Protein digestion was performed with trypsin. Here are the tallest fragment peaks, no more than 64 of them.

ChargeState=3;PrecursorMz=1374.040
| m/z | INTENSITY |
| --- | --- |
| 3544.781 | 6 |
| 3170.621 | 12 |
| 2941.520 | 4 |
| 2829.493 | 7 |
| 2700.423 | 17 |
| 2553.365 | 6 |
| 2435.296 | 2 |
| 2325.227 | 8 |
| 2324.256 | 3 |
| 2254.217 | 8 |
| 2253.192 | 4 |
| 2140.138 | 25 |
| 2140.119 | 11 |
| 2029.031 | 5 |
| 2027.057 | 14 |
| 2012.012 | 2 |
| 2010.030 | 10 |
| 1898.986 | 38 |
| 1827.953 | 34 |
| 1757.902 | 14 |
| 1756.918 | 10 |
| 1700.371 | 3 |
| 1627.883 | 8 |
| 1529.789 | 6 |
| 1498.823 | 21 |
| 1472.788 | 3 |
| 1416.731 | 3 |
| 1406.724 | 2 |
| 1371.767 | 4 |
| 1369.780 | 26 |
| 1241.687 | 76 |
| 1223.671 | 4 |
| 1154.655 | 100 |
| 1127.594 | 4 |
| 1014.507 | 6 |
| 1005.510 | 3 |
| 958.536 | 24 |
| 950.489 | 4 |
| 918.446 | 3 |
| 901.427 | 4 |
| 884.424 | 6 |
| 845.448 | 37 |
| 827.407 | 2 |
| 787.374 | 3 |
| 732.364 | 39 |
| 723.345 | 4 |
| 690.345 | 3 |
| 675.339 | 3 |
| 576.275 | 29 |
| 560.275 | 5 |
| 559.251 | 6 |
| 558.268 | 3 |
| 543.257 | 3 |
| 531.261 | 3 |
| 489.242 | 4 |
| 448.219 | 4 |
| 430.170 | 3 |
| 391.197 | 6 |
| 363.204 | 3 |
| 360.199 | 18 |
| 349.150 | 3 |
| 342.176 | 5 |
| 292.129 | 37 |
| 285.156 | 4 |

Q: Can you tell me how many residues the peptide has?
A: A total of 39 residues.

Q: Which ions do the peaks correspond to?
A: 360.199 = y4+, 489.242 = y5+ +E, 675.339 = y7+ +VS, 732.364 = y8+ +G, 845.448 = y9+ +L, 958.536 = y10+ +I, 1154.655 = y12+ +PV, 1241.687 = y13+ +S, 1369.780 = y14+ +K, 1498.823 = y15+ +E, 1627.883 = y16+ +E, 1756.918 = y17+ +E, 1827.953 = y18+ +A, 1898.986 = y19+ +A, 2027.057 = y20+ +Q, 2140.119 = y21+ +L, 2253.192 = y22+ +I, 2324.256 = y23+ +A, 2553.365 = y25+ +TQ, 2700.423 = y26+ +F, 2829.493 = y27+ +E, 3170.621 = y30+ +NNL, 292.129 = b3+ +GYA, 391.197 = b4+ +V, 448.219 = b5+ +G, 576.275 = b6+ +Q, 723.345 = b7+ +F, 950.489 = b9+ +NL, 3544.781 = b33+, 1223.671 = y13-H2O+, 2010.030 = y20-NH3+, 1005.510 = y20-NH3++, 2435.296 = y24-NH3+, 1406.724 = y27-NH3++, 558.268 = b6-H2O+, 559.251 = b6-NH3+, 363.204 = a4+, 285.156 = int(VGQ), 342.176 = int(NLN)

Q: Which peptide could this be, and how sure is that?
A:
* GYAVGQFNLNNLEFTQAILQAAEEEKSPVILGVSEGAGR (99%)

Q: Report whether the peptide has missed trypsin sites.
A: 1, after K26.